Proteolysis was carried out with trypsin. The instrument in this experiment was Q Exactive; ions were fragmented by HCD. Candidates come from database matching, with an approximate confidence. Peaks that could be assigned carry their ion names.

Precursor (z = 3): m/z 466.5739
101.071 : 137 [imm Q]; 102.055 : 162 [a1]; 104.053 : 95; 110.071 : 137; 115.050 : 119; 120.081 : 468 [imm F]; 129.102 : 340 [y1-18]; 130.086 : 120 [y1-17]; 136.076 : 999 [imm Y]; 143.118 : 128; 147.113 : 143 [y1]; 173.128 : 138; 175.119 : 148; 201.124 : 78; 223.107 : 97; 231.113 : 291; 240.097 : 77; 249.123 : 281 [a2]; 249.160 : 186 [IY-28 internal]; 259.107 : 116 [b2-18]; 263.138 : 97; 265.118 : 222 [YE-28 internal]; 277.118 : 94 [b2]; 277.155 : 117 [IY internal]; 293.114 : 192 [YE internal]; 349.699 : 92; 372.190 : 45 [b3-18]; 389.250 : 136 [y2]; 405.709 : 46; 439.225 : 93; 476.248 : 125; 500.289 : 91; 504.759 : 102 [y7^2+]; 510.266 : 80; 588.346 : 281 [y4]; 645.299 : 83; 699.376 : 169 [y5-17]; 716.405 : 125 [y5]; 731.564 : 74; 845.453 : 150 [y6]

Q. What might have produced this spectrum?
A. EFIYEQAQK(+114.04)K - 0.99

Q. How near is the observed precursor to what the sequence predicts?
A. Theoretical m/z = 466.5735, thus error = +0.9 ppm.

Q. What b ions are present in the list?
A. b2.